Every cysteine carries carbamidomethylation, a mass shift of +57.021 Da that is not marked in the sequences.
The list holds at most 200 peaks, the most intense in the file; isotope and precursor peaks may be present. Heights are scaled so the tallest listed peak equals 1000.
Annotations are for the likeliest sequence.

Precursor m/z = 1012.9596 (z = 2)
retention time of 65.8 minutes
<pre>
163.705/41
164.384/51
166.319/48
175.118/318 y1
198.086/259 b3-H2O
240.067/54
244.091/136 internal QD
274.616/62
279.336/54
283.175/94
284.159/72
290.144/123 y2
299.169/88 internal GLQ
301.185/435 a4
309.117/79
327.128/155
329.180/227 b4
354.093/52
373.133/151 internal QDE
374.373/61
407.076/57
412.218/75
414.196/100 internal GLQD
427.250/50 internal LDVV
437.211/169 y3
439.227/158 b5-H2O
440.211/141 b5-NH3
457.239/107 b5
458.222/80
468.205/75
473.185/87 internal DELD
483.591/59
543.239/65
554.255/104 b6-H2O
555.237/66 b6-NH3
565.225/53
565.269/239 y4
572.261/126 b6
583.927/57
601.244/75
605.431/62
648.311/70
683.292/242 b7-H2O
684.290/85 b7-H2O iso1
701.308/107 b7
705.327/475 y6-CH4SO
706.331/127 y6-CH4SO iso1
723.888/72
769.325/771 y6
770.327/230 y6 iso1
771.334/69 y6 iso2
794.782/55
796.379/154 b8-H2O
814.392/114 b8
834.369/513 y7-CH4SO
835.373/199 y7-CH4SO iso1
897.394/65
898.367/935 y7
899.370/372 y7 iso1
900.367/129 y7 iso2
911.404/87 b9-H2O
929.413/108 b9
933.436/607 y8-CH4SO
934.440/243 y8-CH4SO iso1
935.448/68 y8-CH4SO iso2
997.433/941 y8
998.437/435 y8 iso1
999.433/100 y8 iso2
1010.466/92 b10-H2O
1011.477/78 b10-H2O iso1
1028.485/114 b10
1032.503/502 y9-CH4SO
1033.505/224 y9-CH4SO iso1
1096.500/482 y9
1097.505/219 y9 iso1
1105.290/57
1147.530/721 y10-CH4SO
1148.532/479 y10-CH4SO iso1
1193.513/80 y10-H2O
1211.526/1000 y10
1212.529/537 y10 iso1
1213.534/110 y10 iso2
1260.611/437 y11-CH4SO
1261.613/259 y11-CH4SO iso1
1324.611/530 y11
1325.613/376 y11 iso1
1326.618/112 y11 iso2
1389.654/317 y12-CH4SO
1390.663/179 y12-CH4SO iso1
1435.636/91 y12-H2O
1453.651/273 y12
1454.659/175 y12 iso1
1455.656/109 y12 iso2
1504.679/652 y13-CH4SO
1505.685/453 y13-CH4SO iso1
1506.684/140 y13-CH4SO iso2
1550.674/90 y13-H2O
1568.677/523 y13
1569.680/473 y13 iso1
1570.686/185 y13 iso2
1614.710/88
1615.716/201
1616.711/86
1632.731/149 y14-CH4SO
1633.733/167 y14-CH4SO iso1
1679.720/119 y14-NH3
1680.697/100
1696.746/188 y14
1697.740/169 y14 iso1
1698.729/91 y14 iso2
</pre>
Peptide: GTGLQDELDVVEGM[+15.9949]QFDR (0.99)
Elemental formula: C84H133N23O33S; Theoretical neutral mass: 2023.9157 Da; Error: -5.4 ppm; Cleavages seen: 13 of 17; Peptide ends: one end was not made by the enzyme

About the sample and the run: Enzyme: trypsin. Instrument and fragmentation method: Orbitrap Fusion Lumos, HCD.